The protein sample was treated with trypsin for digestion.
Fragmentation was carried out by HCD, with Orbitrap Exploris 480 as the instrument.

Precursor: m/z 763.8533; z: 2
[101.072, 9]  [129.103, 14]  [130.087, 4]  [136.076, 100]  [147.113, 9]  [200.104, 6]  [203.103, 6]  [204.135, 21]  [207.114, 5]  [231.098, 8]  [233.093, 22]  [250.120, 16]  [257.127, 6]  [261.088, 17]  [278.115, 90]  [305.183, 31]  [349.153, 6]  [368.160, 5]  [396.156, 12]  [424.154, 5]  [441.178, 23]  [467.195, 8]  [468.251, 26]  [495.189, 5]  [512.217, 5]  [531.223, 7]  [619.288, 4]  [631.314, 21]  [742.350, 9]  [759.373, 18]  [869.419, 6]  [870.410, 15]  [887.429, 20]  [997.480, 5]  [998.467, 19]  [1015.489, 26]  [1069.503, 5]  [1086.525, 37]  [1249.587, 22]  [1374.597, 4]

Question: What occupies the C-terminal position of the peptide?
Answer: K, that is, lysine.

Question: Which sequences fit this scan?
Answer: YNYAQQQYYTGK
Reliability: 99%

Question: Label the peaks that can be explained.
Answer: 147.113 -> y1 +K, 204.135 -> y2 +G, 305.183 -> y3 +T, 468.251 -> y4 +Y, 631.314 -> y5 +Y, 759.373 -> y6 +Q, 887.429 -> y7 +Q, 1015.489 -> y8 +Q, 1086.525 -> y9 +A, 1249.587 -> y10 +Y, 278.115 -> b2 +YN, 441.178 -> b3 +Y, 512.217 -> b4 +A, 129.103 -> y1-H2O, 130.087 -> y1-NH3, 742.350 -> y6-NH3, 869.419 -> y7-H2O, 870.410 -> y7-NH3, 997.480 -> y8-H2O, 998.467 -> y8-NH3, 1069.503 -> y9-NH3, 261.088 -> b2-NH3, 424.154 -> b3-NH3, 495.189 -> b4-NH3, 250.120 -> a2, 200.104 -> int(AQ), 257.127 -> int(QQ), 349.153 -> int(NYA), 101.072 -> immonium Q, 136.076 -> immonium Y

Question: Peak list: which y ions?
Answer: y1, y2, y3, y4, y5, y6, y7, y8, y9 and y10.

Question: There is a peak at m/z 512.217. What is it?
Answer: The identity of the m/z 512.217 peak is b4: the first 4 residues (YNYA), charge 1+.